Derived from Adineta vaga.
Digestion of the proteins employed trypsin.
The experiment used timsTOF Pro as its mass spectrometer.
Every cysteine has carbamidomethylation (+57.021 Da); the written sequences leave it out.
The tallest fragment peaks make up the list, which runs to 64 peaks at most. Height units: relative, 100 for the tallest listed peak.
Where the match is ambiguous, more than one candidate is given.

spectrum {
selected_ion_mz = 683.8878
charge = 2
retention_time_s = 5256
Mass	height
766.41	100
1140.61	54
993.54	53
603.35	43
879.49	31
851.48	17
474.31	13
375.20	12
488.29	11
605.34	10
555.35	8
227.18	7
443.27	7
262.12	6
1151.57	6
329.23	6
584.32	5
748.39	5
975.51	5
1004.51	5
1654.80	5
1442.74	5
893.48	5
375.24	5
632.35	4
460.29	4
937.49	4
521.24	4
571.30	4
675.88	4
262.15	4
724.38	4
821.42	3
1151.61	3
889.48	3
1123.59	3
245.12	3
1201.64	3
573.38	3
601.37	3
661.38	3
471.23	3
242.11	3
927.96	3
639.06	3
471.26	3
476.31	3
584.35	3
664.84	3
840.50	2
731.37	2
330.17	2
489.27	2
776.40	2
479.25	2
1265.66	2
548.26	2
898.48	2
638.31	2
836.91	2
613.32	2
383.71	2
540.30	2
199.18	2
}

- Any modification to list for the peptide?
  No, there is none to report.

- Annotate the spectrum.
  262.15 -> y(2) +SR, 375.24 -> y(3) +I, 474.31 -> y(4) +V, 603.35 -> y(5) +E, 766.41 -> y(6) +Y, 383.71 -> y(6)(2+), 879.49 -> y(7) +L, 993.54 -> y(8) +N, 1140.61 -> y(9) +F, 227.18 -> b(2) +LL, 488.29 -> b(4) +FN, 601.37 -> b(5) +L, 893.48 -> b(7) +YE, 245.12 -> y(2)-NH3, 748.39 -> y(6)-H2O, 1123.59 -> y(9)-NH3, 471.26 -> b(4)-NH3, 584.35 -> b(5)-NH3, 975.51 -> b(8)-NH3, 199.18 -> a(2), 460.29 -> a(4), 573.38 -> a(5), 262.12 -> int. FN, 375.20 -> int. LFN

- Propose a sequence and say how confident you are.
  LLFNLYEVISR [0.99]

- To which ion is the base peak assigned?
  The peak at m/z 766.41 is the ion y(6), which here means the last 6 residues (YEVISR), charge 1+.